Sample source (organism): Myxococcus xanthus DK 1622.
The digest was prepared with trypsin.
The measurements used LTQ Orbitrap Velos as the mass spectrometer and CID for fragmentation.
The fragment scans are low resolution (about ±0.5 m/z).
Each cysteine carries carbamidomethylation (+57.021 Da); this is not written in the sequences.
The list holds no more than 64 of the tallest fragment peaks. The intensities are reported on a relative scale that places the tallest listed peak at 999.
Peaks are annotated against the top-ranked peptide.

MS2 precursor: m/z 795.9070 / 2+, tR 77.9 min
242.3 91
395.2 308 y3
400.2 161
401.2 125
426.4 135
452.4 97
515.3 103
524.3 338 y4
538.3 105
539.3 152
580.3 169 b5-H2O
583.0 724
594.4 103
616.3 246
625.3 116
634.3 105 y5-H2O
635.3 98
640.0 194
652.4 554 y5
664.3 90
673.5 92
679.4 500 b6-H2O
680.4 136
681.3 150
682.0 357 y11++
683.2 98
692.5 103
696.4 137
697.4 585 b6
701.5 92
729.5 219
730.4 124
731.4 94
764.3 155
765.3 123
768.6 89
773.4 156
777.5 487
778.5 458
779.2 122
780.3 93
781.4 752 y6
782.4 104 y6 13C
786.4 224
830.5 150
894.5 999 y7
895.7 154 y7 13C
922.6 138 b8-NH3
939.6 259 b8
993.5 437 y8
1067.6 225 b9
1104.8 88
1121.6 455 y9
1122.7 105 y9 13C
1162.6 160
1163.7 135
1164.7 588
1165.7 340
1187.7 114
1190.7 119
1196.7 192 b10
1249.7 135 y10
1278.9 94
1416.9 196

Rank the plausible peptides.
EVLQQVLEQEGYR
Confidence in the match: high
Competing matches: -